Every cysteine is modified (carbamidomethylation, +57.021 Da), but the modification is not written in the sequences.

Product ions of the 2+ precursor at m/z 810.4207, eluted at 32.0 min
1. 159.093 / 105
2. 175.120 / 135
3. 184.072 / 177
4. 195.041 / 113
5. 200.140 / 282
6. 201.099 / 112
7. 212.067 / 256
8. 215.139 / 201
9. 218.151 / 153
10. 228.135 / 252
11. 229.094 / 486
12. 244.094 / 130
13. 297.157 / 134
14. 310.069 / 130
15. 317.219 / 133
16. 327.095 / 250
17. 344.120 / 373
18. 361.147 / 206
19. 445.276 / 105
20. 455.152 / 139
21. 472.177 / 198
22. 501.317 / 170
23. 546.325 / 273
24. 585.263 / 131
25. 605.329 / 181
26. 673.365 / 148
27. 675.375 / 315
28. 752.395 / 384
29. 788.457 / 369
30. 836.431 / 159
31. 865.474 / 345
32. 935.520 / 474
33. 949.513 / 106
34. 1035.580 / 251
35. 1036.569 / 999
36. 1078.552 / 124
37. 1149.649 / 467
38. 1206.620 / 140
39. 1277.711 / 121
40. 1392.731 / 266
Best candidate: EINNNGLIFTTVER
Probability correct: 0.90
Other candidates: none
Theoretical neutral mass: 1618.8315 Da
Explained intensity: 22%
Cleavages seen: 6 of 13
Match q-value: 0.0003
Measured neutral mass: 1618.827 Da
Annotation: 175.120 = y(1); 215.139 = a(2); 585.263 = b(5); 605.329 = y(5); 752.395 = y(6); 865.474 = y(7); 1035.580 = y(9); 1149.649 = y(10)

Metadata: The study characterises S-adenosylmethionine synthetase (PfSAMS) of Plasmodium falciparum with a conditional knockdown and proximity-dependent biotin identification (BioID). Parasite lines expressing PfSAMS fused to GFP-BirA were biotin-labelled, and biotinylated proteins from schizonts or gametocytes were enriched on streptavidin and compared with controls to define the PfSAMS interaction network. The sample: organism: Plasmodium falciparum; strain: NF54; extract: streptavidin pull-down of biotinylated proteins; method: nanoLC-MS/MS Orbitrap Exploris 480 DDA positive mode. The digesting enzyme was trypsin. The fragments were produced by HCD.